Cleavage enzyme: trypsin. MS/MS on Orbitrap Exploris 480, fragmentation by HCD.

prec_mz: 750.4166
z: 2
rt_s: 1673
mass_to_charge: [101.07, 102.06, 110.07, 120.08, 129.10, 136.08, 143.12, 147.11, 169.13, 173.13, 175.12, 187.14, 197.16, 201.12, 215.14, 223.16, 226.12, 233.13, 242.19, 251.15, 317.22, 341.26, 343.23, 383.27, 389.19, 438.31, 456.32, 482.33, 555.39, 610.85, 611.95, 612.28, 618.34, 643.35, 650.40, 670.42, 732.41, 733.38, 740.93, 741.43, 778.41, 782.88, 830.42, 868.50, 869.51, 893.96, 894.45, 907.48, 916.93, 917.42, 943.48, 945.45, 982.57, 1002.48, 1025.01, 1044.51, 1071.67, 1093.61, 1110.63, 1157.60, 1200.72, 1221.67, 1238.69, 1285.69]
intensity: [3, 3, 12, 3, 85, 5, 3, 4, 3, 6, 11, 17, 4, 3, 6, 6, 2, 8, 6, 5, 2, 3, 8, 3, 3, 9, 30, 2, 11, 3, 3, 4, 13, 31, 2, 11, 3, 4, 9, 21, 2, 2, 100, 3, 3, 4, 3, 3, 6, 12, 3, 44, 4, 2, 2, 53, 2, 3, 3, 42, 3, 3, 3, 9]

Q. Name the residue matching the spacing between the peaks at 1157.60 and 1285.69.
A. The residue matching the gap of 128.09 is lysine (K), residue mass 128.09.

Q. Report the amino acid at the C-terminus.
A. Arginine, i.e. R.

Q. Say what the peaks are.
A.
175.12 → y1 +R
618.34 → y5
830.42 → y7 +PD
945.45 → y8 +D
1044.51 → y9 +V
1157.60 → y10 +L
1285.69 → y11 +K
643.35 → y11++
215.14 → b2 +TL
343.23 → b3 +K
456.32 → b4 +L
555.39 → b5 +V
670.42 → b6 +D
438.31 → b4-H2O
187.14 → a2
242.19 → int. LK
341.26 → int. KLV
101.07 → imm. Q

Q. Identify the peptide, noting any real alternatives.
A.
1. TLKLVDPDCQLVR [very strong]

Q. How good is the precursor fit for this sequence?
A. The calculated value is m/z 750.4162, and the resulting error is +0.6 ppm.

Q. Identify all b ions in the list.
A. b2, b3, b4, b5 and b6.

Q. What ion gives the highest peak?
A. m/z 830.42 corresponds to y7, i.e. the last 7 residues (PDCQLVR), charge 1+.

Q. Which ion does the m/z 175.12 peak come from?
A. The ion at m/z 175.12 is y1, corresponding to the last residue (R), charge 1+.